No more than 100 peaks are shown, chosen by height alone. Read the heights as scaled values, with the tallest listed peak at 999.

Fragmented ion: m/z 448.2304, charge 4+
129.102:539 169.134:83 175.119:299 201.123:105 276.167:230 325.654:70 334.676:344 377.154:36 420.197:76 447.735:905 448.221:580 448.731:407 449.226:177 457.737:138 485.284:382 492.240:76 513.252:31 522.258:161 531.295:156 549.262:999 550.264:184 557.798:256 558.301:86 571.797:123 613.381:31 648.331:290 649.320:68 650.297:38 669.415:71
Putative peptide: RTGAVKEGDEVVGSETR 99%
Precursor error: -2.3 ppm
Cleavages seen: 9 of 16
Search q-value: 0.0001
Organism: Pseudomonas putida
Observed mass: 1788.892 Da
Explained peaks: 175.119: y1; 276.167: y2; 492.240: y4; 549.262: y5; 648.331: y6; 485.284: b5; 613.381: b6; 457.737: b9 2+; 522.258: b10 2+; 571.797: b11 2+; 513.252: b10-H2O 2+; 550.264: y5 isotope

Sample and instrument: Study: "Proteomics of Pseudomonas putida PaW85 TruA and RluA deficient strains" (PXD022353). Derived from Pseudomonas putida KT2440. Experimental condition: strain: PaW85 (KT2440 isogenic); material: whole cells; genotype: truA deletion; medium: M9 glucose + casamino acids; time: mid-log phase. Digest: trypsin. Instrument = LTQ Orbitrap XL.